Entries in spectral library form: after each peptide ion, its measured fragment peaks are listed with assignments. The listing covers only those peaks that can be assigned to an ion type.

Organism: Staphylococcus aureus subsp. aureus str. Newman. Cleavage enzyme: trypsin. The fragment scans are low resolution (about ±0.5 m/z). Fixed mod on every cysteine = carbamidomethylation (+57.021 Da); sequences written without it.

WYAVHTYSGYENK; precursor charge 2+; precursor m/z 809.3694
322.21 = 14 "a2"
350.17 = 10 "b2"
421.25 = 20 "b3"
549.81 = 10 "y9²⁺"
610.49 = 7 "y5"
629.34 = 10 "a5"
634.83 = 27 "y11²⁺"
657.41 = 17 "b5"
800.75 = 100 "parent-H2O²⁺"
860.50 = 23 "y7"
961.52 = 46 "y8"
1008.65 = 6 "b8"
1080.64 = 19 "y9-H2O"
1098.57 = 86 "y9"
1228.68 = 7 "b10"
1268.70 = 15 "y11"
1339.63 = 8 "b11-H2O"
1357.78 = 19 "b11"
Probability correct: 99%